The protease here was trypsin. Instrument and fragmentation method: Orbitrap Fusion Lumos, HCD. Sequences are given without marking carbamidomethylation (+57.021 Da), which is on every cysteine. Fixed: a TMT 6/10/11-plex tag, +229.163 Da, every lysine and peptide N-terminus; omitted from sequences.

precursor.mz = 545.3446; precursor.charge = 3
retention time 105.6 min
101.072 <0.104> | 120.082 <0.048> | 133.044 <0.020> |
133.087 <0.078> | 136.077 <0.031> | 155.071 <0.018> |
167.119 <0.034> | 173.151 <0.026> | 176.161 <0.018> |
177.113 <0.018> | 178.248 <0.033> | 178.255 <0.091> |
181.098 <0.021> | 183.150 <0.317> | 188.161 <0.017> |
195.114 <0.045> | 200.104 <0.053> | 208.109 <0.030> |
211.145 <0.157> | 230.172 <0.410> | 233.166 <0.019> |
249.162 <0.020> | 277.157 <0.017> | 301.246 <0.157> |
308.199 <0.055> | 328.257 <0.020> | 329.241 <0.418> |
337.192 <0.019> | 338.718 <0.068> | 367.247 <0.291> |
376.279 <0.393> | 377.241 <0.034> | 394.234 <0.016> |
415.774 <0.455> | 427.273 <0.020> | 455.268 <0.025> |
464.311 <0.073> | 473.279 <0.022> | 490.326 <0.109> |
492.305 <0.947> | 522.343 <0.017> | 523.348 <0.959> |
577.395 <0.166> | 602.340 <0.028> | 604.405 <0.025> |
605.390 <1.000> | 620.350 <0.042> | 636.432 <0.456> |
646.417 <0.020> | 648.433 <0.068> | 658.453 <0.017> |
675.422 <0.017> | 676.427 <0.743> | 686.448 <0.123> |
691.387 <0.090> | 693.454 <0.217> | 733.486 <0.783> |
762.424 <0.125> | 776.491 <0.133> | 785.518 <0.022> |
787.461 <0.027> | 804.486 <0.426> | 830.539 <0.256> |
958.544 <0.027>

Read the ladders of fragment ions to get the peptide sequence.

Precursor m/z = 545.3446, charge = 3+, neutral mass = 1633.012 Da.

y series, C-terminal residue first, counted from water plus a proton (19.018):
y1 376.279: +357.261 = K(+229.16)
y2 523.348: +147.069 = F
y3 636.432: +113.084 = L/I
y4 733.486: +97.054 = P
y5 830.539: +97.053 = P
The gap from the last y ion to the whole peptide (MH+) is 803.48, which corresponds to residues not identified by this step

Here is the b series, read from the N-terminus and starting from a proton (1.007):
b1 329.241: +328.234 = V with the terminal +229.16
b2 492.305: +163.064 = Y
b3 605.390: +113.085 = L/I
b4 676.427: +71.037 = A
b5 804.486: +128.059 = Q

VYIAQPPLFK is the matched peptide, and its calculated mass is 1633.001 Da. The mass differences alone cannot distinguish L from I.

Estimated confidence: very strong, 99%
Explained peaks:
101.072,imm. Q
120.082,imm. F
136.077,imm. Y
167.119,int(PP-CO)
183.150,int(PL-CO)
195.114,int(PP)
200.104,int(AQ)
211.145,int(PL)
230.172,intact tag
249.162,int(YI-CO)
277.157,int(YI)
301.246,a1
308.199,int(PPL)
329.241,b1
367.247,y4²⁺
376.279,y1
415.774,y5²⁺
455.268,int(PPLF)
464.311,a2
492.305,b2
523.348,y2
577.395,a3
605.390,b3
636.432,y3
648.433,a4
676.427,b4
733.486,y4
776.491,a5
787.461,b5-NH3
804.486,b5
830.539,y5